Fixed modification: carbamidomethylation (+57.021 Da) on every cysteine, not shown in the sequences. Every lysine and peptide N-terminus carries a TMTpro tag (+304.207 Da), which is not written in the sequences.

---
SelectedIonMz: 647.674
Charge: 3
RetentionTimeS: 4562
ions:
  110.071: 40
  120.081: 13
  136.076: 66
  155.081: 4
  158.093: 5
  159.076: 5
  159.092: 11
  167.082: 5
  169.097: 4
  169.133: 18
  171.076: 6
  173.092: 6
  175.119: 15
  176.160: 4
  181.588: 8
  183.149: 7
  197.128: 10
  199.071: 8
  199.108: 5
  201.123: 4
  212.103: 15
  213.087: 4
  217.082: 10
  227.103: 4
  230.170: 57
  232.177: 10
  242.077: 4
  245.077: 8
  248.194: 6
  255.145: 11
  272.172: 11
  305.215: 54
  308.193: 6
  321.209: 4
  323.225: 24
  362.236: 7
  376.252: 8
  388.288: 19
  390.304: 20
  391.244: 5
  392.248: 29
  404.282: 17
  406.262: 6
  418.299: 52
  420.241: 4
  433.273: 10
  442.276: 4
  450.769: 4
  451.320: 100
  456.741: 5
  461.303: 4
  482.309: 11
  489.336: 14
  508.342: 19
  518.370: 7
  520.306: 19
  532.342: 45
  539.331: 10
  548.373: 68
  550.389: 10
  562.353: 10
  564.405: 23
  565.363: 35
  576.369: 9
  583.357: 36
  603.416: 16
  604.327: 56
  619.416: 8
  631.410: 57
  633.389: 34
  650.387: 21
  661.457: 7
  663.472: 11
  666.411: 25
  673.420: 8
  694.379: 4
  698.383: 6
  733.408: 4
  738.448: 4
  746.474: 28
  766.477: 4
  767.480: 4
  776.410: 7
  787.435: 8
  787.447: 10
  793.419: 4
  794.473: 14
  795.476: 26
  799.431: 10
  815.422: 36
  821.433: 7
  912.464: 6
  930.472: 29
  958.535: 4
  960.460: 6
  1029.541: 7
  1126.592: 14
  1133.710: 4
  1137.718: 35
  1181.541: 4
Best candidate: SPDPNPVMTDTPIPR
Chance of being right: 0.99
Also possible: none close
Chemical formula: C78[13C]7H138N20[15N]2O27S
Intensity explained: 21%
Bonds covered: 11 of 14
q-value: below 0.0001
Protein's organism: Mus musculus
Residues the ladder does not order: P2-D3, P4-N5, P12-I13
Annotation: 158.09 (y1-NH3); 175.12 (y1); 255.15 (y2-NH3); 272.17 (y2); 305.22 (tag ion); 392.25 (b1); 461.30 (a2); 482.31 (y4); 583.36 (y5); 604.33 (b3); 698.38 (y6); 799.43 (y7); 815.42 (b5); 930.47 (y8); 1029.54 (y9); 1126.59 (y10)

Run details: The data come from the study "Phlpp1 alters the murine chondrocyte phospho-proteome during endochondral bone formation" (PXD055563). Organism: Mus musculus. The sample: material: chondrocytes; extract: total protein (unenriched); fraction: 06. Peptides were produced with trypsin as the protease. What were the spectra measured on? Orbitrap Fusion Lumos.